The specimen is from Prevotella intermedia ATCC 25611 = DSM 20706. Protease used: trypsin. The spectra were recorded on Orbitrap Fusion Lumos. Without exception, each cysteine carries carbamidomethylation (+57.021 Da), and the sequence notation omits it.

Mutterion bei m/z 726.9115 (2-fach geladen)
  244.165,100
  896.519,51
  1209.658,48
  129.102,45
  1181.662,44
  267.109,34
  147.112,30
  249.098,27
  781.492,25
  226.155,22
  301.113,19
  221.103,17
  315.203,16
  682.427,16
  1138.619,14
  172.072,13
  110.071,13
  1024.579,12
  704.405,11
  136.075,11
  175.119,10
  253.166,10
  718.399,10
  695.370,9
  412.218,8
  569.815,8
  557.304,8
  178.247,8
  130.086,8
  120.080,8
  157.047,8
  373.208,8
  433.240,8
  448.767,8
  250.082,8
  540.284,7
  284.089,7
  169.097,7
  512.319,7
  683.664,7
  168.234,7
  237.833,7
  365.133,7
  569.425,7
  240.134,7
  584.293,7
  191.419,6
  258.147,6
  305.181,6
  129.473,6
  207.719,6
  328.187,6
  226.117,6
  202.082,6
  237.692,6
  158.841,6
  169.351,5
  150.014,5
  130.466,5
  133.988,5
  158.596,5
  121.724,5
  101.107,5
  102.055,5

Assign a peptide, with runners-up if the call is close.
IREIGIVDQNAPK
Probability: 0.99
Close rivals: none

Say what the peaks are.
101.107 (imm K), 102.055 (imm E), 129.102 (y1-H2O), 130.086 (y1-NH3), 147.112 (y1), 169.097 (int AP), 226.155 (y2-H2O), 244.165 (y2), 253.166 (b2-NH3), 315.203 (y3), 328.187 (int IVD), 412.218 (y4-NH3), 448.767 (b8++), 512.319 (b4), 557.304 (y5), 569.815 (b10++), 682.427 (b6), 718.399 (parent-NH3++), 781.492 (b7), 896.519 (b8), 1024.579 (b9), 1138.619 (b10), 1181.662 (a11), 1209.658 (b11)

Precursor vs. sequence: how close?
The computed m/z is 726.9121; the error is therefore -0.8 ppm.

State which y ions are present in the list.
y1, y2, y3 and y5.